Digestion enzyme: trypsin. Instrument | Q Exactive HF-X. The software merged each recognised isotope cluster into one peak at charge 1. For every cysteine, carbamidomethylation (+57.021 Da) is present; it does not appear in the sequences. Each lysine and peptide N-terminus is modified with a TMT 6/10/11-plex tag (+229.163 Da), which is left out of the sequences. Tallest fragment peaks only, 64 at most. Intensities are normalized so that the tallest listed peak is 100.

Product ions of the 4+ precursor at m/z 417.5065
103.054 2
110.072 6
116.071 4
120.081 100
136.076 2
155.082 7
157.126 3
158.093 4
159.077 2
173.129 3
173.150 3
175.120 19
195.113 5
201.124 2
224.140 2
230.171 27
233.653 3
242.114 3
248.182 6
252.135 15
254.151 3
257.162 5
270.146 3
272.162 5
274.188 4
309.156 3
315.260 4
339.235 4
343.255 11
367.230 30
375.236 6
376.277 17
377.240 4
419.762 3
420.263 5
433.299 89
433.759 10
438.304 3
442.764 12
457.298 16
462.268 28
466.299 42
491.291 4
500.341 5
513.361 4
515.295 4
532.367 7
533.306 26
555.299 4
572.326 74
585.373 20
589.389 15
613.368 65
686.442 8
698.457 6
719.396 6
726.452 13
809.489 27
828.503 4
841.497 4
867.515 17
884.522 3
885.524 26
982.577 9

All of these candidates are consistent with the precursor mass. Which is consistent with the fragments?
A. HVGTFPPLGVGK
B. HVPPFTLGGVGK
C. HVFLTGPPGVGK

(C)
b and y ions matched to peaks: 7 for A, 7 for B and 13 for C.

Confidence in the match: 0.99
Peak identities: Imm-H at 110.072 | Imm-F at 120.081 | int GP at 155.082 | int TG at 159.077 | int PP at 195.113 | whole tag at 230.171 | b2++ at 233.653 | int GPP at 252.135 | int PGV at 254.151 | int LTG at 272.162 | int GPPG at 309.156 | a1 at 339.235 | b1 at 367.230 | y1 at 376.277 | y2 at 433.299 | b6-H2O++ at 433.759 | a2 at 438.304 | b6++ at 442.764 | b2 at 466.299 | b7++ at 491.291 | y3 at 532.367 | a3 at 585.373 | y4 at 589.389 | b3 at 613.368 | y5 at 686.442 | a4 at 698.457 | b4 at 726.452 | b5-H2O at 809.489 | b6 at 884.522